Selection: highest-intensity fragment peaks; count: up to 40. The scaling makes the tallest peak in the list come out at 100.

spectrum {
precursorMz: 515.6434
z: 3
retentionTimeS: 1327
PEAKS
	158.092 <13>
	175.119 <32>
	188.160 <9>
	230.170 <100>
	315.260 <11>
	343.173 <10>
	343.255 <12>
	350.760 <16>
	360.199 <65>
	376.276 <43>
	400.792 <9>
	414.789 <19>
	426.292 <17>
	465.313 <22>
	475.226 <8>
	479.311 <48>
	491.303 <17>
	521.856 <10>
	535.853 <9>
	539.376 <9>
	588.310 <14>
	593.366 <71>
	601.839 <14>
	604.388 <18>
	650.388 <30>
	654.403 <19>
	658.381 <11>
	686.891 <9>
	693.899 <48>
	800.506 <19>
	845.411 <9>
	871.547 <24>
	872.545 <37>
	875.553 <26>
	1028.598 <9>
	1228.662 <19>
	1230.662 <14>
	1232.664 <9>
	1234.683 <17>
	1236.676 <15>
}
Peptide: [+229.1629]-LK[+229.1629]QEIDNAR
Confidence: 99%
Modifications: a TMT 6/10/11-plex tag on the N-terminus and a TMT 6/10/11-plex tag on K2; Elemental formula: C61[13C]8H119N17[15N]2O20; Calculated monoisotopic mass: 1543.9088 Da; Explained intensity: 53%; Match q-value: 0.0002; From protein: Homer protein homolog 1 (Homer1, Q9Z214); Species: Rattus norvegicus; Measured neutral mass: 1543.908 Da
Assigned peaks:
* 158.092 = y1-NH3
* 175.119 = y1
* 230.170 = whole tag
* 315.260 = a1
* 343.173 = y3-NH3
* 343.255 = b1
* 350.760 = b2++
* 360.199 = y3
* 414.789 = b3++
* 475.226 = y4
* 479.311 = b4++
* 535.853 = b5++
* 588.310 = y5
* 593.366 = b6++
* 601.839 = y8++
* 650.388 = b7++
* 845.411 = y7

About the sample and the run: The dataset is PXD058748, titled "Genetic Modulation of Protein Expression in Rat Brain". Organism(s): Rattus norvegicus. Protein digestion was performed with trypsin. The mass spectrometer used was Orbitrap Fusion, with HCD as the fragmentation method.